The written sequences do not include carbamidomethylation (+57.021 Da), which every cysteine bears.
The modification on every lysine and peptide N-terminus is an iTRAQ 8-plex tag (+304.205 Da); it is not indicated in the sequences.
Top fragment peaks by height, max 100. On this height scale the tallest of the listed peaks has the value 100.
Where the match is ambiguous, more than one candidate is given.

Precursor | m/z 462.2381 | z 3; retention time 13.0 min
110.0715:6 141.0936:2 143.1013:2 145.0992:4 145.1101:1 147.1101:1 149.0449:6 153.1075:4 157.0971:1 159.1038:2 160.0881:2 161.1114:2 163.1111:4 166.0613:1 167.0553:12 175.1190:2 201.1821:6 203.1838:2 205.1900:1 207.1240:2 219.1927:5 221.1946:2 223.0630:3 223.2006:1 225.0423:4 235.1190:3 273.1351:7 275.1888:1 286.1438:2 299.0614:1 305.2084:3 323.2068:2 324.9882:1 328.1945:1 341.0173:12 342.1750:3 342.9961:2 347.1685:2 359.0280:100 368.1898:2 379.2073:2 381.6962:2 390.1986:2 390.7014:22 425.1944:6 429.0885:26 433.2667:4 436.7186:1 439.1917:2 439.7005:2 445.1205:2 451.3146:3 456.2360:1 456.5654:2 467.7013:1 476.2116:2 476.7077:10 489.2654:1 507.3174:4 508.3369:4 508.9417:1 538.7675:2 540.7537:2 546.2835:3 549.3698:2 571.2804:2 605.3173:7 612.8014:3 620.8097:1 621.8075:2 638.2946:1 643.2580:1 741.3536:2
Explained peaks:
mz,ion
451.3146,y1
508.3369,y2
323.2068,y3++
433.2667,b1
643.2580,b3
439.1917,b5++
467.7013,b6++
439.7005,y5-NH3++
456.2360,parent-H2O+++
456.5654,parent-NH3+++
110.0715,imm H
305.2084,whole tag
Top hit: QGDPHGK with a calcium ion in place of two protons (+37.947 Da) (unlocalised) - very weak, 35%

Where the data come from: In terms of species, the sample is from Penaeus vannamei. Sample conditions: material: hepatopancreas; treatment: white spot syndrome virus infection; time: 12 h post infection. Cleaved with trypsin. The instrument used was Q Exactive HF.